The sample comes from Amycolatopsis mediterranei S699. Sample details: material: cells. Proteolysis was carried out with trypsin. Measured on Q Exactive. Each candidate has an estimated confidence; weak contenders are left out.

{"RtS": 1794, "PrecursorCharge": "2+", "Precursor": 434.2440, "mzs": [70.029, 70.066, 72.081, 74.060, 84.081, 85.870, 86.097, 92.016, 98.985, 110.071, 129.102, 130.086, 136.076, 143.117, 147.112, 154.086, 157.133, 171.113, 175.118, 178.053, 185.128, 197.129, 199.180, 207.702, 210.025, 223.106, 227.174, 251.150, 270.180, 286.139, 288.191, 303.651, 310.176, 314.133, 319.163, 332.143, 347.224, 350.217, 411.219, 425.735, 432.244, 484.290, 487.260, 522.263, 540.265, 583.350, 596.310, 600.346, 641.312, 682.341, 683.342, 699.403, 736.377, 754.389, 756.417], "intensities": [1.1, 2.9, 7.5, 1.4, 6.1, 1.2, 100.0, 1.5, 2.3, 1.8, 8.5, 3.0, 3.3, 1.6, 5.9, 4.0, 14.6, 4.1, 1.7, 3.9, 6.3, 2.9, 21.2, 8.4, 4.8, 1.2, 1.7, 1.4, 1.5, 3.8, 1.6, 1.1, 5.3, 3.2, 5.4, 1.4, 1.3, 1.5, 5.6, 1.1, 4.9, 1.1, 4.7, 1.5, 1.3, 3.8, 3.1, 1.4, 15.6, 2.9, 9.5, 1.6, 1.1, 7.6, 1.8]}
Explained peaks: 147.112 [y1 +K], 310.176 [y2 +Y], 411.219 [y3 +T], 540.265 [y4 +E], 641.312 [y5 +T], 754.389 [y6 +L], 227.174 [b2 +LL], 129.102 [y1-H2O], 130.086 [y1-NH3], 736.377 [y6-H2O], 199.180 [a2], 425.735 [prec-NH3^2+], 314.133 [int(TET-H2O)], 332.143 [int(TET)], 74.060 [Imm-T], 84.081 [Imm-K-NH3], 86.097 [Imm-L/I], 136.076 [Imm-Y]
Shortlist: {"LLTETYK": "99%"}
Molecular formula: C40H66N8O13 | Calculated mass: 866.4749 Da | Precursor mass error: -1.7 ppm | Share of listed intensity explained: 61% | Bond coverage: 6 of 6 | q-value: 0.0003 | From protein: DUF4333 domain-containing protein (RAM_24825, A0A9R0NZF2) | Location: 196-202 | Species: Amycolatopsis mediterranei | Neutral mass: 866.473 Da